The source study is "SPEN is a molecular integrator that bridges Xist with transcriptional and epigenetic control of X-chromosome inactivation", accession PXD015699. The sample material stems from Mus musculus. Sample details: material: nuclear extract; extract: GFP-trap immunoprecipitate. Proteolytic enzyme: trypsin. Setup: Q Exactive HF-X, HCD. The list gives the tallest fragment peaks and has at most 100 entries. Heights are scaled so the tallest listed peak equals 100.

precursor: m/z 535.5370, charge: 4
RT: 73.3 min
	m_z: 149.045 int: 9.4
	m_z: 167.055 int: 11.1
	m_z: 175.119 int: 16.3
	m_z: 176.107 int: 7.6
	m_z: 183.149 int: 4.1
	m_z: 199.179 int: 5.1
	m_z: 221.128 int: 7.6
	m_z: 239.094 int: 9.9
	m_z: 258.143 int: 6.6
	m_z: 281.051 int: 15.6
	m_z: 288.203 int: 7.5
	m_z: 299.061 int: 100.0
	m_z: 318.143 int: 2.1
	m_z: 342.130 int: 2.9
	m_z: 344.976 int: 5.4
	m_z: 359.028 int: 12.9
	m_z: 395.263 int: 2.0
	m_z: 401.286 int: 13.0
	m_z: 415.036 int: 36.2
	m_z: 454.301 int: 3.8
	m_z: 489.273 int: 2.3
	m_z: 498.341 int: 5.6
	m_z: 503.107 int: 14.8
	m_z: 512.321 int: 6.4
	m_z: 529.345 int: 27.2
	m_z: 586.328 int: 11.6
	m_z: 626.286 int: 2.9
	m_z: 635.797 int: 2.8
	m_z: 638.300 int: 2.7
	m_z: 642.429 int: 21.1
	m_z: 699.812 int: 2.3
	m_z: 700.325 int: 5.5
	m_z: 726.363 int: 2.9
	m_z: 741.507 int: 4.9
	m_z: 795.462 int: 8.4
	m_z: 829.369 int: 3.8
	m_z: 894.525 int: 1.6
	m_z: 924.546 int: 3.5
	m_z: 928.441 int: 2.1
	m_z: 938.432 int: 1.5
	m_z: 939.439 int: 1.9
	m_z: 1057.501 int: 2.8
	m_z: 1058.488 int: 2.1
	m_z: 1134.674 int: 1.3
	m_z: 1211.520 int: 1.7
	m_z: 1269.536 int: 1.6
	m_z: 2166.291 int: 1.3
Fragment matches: 175.12 = y_1 +R | 288.20 = y_2 +I | 401.29 = y_3 +L | 529.35 = y_4 +Q | 642.43 = y_5 +L | 1057.50 = b_9 | 699.81 = b_12²⁺ +PDE | 512.32 = y_4-NH3 | 318.14 = b_3-H2O | 626.29 = b_11-H2O²⁺ | 221.13 = a_2 | 342.13 = PDE internal | 454.30 = VLQL internal | 700.33 = PKDFPD internal
Peptide call: FTSPHPKDFPDEVLQLIR 0.90
Modifications: none | Molecular formula: C99H151N25O28 | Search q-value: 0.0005 | Source protein: Mitochondrial tRNA methylthiotransferase CDK5RAP1 (Cdk5rap1, Q8BTW8) | Position in protein: 357-374 | Precursor neutral mass: 2138.119 Da | Stretches of unproven order: F1-F9, P10-E12